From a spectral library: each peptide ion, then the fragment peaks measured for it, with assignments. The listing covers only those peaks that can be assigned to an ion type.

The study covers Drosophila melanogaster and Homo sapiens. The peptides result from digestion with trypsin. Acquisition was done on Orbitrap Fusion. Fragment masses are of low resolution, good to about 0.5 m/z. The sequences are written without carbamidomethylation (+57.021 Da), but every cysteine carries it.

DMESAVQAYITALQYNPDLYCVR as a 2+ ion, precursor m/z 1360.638
175.03|29 (y1)
434.07|20 (y3)
463.08|23 (b4)
516.16|57 (b5-18)
517.13|19 (b5-18 M+1)
534.00|17 (b5)
597.26|21 (y4)
615.18|23 (b6-18)
633.06|43 (b6)
710.26|45 (y5)
761.11|16 (b7)
832.16|56 (b8)
833.22|24 (b8 M+1)
904.36|15 (y7-18)
905.22|22 (y7-17)
922.17|100 (y7)
923.30|59 (y7 M+1)
995.09|13 (b9)
1036.38|38 (y8)
1091.51|21 (b10-17)
1199.32|47 (y9)
Probability correct: 99%

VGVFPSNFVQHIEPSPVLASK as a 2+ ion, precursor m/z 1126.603
129.16|40 (a2 or y1-18)
234.11|15 (y2)
256.06|26 (b3)
305.14|29 (y3)
385.11|15 (b4-18)
418.17|37 (y4)
798.36|43 (y8)
799.27|20 (y8 M+1)
925.34|100 (y17^2)
927.43|79 (y9)
928.47|38 (y9 M+1)
1040.42|19 (y10)
1117.73|25 (p-18^2)
Probability correct: 98%